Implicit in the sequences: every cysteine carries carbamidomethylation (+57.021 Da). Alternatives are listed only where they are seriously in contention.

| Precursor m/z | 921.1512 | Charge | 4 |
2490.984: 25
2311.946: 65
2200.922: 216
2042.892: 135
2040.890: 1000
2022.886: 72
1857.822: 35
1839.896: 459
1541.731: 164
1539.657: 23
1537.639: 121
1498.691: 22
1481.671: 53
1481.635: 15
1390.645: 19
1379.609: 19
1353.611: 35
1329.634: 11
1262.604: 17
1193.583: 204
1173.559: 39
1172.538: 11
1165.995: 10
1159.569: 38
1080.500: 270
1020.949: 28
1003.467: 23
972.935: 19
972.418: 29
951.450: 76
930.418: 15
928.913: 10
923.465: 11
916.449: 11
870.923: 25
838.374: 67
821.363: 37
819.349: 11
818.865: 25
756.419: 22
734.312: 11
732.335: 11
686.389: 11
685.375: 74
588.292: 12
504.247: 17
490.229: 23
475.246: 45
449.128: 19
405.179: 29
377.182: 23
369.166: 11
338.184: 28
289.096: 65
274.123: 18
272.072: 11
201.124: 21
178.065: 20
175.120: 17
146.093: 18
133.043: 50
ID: TPGATHASDIELCQCPSGYVGTSCESCAPLHYR - 99%
Theoretical neutral mass: 3680.5752 Da | Bonds covered: 19 of 32 | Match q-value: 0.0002 | Protein's organism: Drosophila melanogaster
Matched peaks:
175.12	y1
338.18	y2
475.25	y3
685.38	y5
756.42	y6
916.45	y7
1003.47	y8
1379.61	y11
1537.64	y13
818.87	y14++
928.91	y16++
972.42	y17++
2040.89	y18
1020.95	y18++
2200.92	y19
734.31	y19+++
838.37	b9
951.45	b10
1080.50	b11
1193.58	b12
1353.61	b13
1481.67	b14
821.36	b15++
2022.89	y18-H2O
2311.95	y20-NH3
588.29	b12-H2O++
732.34	b14-H2O++
923.47	a10
274.12	LC internal
289.10	CQ internal
377.18	GYVG internal
405.18	PSGY internal
449.13	CQC internal
504.25	PSGYV internal
133.04	imm. C(cam)

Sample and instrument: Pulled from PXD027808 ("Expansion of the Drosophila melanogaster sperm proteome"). The sample was prepared from Drosophila melanogaster. Sample conditions: strain: w1118; material: sperm from seminal vesicles; time: 7 days old; medium: cornmeal medium. Proteolysis: trypsin. Spectra from Q Exactive.